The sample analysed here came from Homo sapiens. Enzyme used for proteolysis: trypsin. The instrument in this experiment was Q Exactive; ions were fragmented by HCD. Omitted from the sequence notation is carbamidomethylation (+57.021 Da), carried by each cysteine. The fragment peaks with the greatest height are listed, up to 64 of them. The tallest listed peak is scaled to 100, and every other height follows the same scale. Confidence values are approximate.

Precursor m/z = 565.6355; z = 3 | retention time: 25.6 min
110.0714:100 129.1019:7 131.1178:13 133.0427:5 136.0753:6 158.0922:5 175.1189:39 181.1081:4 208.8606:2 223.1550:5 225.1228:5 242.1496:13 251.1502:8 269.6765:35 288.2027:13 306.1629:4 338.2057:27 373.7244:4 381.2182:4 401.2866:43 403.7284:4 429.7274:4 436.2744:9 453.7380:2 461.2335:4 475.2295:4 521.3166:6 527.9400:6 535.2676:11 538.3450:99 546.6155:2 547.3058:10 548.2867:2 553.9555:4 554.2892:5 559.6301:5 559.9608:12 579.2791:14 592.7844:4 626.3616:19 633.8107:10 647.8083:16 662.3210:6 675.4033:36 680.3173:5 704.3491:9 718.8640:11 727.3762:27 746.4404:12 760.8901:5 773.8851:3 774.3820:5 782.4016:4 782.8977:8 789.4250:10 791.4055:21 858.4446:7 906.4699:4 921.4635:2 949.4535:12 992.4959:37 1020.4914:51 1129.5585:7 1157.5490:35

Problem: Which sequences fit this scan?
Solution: LQLRDYCAHHLIR
Confidence: 99%

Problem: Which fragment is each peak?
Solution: {"175.1189": "y(1)+", "288.2027": "y(2)+", "401.2866": "y(3)+", "538.3450": "y(4)+", "269.6765": "y(4)++", "675.4033": "y(5)+", "338.2057": "y(5)++", "746.4404": "y(6)+", "373.7244": "y(6)++", "906.4699": "y(7)+", "453.7380": "y(7)++", "535.2676": "y(8)++", "592.7844": "y(9)++", "727.3762": "y(11)++", "791.4055": "y(12)++", "527.9400": "y(12)+++", "242.1496": "b(2)+", "626.3616": "b(5)+", "789.4250": "b(6)+", "949.4535": "b(7)+", "475.2295": "b(7)++", "1020.4914": "b(8)+", "1157.5490": "b(9)+", "579.2791": "b(9)++", "647.8083": "b(10)++", "704.3491": "b(11)++", "760.8901": "b(12)++", "158.0922": "y(1)-NH3+", "521.3166": "y(4)-NH3+", "662.3210": "y(10)-NH3++", "718.8640": "y(11)-NH3++", "782.4016": "y(12)-H2O++", "782.8977": "y(12)-NH3++", "225.1228": "b(2)-NH3+", "921.4635": "a(7)+", "992.4959": "a(8)+", "1129.5585": "a(9)+", "559.6301": "parent-H2O+++", "559.9608": "parent-NH3+++", "223.1550": "int. HL-CO", "251.1502": "int. HL", "110.0714": "imm. H", "133.0427": "imm. C(cam)", "136.0753": "imm. Y"}